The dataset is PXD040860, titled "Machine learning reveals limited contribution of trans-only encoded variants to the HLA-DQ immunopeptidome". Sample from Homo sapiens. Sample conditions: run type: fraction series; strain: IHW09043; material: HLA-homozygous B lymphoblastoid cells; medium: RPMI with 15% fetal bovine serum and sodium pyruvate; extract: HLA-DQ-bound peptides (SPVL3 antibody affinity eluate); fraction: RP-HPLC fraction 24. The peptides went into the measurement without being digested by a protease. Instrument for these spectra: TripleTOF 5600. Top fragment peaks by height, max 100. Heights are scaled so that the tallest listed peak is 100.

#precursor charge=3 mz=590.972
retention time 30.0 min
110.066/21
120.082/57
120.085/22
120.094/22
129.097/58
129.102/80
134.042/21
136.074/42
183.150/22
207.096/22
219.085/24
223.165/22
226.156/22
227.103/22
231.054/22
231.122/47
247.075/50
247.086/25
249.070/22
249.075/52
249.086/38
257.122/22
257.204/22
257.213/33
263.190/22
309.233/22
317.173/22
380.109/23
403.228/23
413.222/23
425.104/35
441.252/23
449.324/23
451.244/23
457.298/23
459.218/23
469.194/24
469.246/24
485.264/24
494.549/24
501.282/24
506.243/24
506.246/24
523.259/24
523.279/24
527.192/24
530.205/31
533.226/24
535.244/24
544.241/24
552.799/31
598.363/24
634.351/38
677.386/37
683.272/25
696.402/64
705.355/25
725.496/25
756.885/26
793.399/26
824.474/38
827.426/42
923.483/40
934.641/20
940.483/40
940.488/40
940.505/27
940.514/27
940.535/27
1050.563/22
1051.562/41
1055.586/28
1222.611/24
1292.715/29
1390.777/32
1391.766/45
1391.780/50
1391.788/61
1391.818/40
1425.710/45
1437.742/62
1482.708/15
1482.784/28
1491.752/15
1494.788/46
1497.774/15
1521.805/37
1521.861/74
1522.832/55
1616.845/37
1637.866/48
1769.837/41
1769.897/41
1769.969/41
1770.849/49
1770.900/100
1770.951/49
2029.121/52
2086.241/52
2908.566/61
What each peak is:
134.042	y1 +D
249.070	y2 +D
380.109	y3 +M
506.243	b4
634.351	b5 +K
705.355	b6 +A
923.483	b8 +FA
1051.562	b9 +K
1292.715	b12 +ALG
1391.780	b13 +V
696.402	b13++
1522.832	b14 +M
1637.866	b15 +D
231.054	y2-H2O
451.244	y9-H2O++
1482.708	y14-NH3
552.799	b10-H2O++
1770.900	prec
120.082	F immonium
Ranking: {"RDSFKAFAKALGVMDD": "almost certain"}
Chemical formula: C78H123N21O24S | Monoisotopic mass: 1769.8771 Da | Cleavages seen: 9 of 15 | Measured neutral mass: 1769.894 Da